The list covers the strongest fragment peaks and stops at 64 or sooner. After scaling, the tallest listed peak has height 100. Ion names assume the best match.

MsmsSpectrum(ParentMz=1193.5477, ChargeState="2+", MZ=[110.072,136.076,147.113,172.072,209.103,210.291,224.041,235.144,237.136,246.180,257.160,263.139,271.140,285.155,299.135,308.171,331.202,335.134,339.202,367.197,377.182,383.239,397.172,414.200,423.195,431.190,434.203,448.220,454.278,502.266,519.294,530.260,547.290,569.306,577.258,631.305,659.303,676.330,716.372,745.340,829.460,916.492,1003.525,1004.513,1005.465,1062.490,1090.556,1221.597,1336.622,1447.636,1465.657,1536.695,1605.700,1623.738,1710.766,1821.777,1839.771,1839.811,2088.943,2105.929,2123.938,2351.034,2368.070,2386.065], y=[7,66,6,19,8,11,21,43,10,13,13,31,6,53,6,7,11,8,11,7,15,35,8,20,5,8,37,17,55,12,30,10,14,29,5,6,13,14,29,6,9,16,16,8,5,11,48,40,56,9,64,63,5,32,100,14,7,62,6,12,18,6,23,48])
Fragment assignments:
| m/z | ion |
|---|---|
| 147.11 | y1 +K |
| 246.18 | y2 +V |
| 383.24 | y3 +H |
| 454.28 | y4 +A |
| 569.31 | y5 +D |
| 716.37 | y6 +F |
| 829.46 | y7 +L |
| 916.49 | y8 +S |
| 1003.53 | y9 +S |
| 1090.56 | y10 +S |
| 1221.60 | y11 +M |
| 1336.62 | y12 +D |
| 1465.66 | y13 +E |
| 1536.70 | y14 +A |
| 1623.74 | y15 +S |
| 1710.77 | y16 +S |
| 1839.81 | y17 +E |
| 1005.47 | y19 2+ +GL |
| 2123.94 | y20 +N |
| 1062.49 | y20 2+ |
| 263.14 | b2 +YV |
| 377.18 | b3 +N |
| 434.20 | b4 +G |
| 547.29 | b5 +L |
| 676.33 | b6 +E |
| 1447.64 | y13-H2O |
| 1605.70 | y15-H2O |
| 1821.78 | y17-H2O |
| 2105.93 | y20-H2O |
| 530.26 | b5-NH3 |
| 659.30 | b6-NH3 |
| 235.14 | a2 |
| 519.29 | a5 |
| 172.07 | NG internal |
| 209.10 | AH internal |
| 237.14 | HV internal |
| 271.14 | VNG internal |
| 285.16 | NGL internal |
| 308.17 | AHV internal |
| 414.20 | NGLE internal |
| 110.07 | imm(H) |
| 136.08 | imm(Y) |
Shortlist:
- YVNGLESSAEDMSSSLFDAHVK (0.99)
Modifications: none | Chemical formula: C102H156N26O38S | Calculated monoisotopic mass: 2385.0795 Da | Bonds covered: 20 of 21 | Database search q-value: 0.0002 | Protein: Succinate dehydrogenase flavoprotein subunit (sdhA, P08065) | Position in protein: 409-430 | Taxon: Bacillus subtilis | Stretches of unproven order: Y1-V2

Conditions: Biological source: Bacillus subtilis subsp. subtilis str. 168. Sample conditions: strain: 168. Digest: trypsin. MS instrument: Q Exactive.